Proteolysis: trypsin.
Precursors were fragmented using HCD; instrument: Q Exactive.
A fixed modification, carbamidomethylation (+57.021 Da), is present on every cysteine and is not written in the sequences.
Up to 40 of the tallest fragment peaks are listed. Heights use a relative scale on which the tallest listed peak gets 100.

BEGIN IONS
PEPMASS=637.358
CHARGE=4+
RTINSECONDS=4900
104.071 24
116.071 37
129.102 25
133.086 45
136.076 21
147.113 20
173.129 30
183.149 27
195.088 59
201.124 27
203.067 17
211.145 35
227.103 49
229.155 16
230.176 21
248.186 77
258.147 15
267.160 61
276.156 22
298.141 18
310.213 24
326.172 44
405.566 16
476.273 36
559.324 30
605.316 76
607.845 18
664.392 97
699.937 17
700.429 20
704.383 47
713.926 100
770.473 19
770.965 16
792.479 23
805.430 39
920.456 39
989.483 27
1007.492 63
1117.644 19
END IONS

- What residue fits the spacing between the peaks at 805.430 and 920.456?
  The observed gap, 115.026, agrees with the residue mass of aspartate (D), 115.027.

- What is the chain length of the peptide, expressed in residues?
  23 amino acid residues.

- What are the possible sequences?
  {"GHKIEKVPEVPLVLSDTVESIEK": 0.99}

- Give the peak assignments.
  y1-H2O = 129.102, y1 = 147.113, int(LS-CO) = 173.129, int(PL-CO) = 183.149, b2 = 195.088, int(LS) = 201.124, int(SD) = 203.067, int(PL) = 211.145, int(PE) = 227.103, y2-H2O = 258.147, y2 = 276.156, int(VPL) = 310.213, int(VPE) = 326.172, b11 3+ = 405.566, y4 = 476.273, b10 2+ = 559.324, y5 = 605.316, b11 2+ = 607.845, b12 2+ = 664.392, y6 = 704.383, b13 2+ = 713.926, b14 2+ = 770.473, b7 = 792.479, y7 = 805.430, y8 = 920.456, y9-H2O = 989.483, y9 = 1007.492, b10 = 1117.644

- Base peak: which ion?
  m/z 713.926 is identified as b13 2+, representing the first 13 residues (GHKIEKVPEVPLV), charge 2+.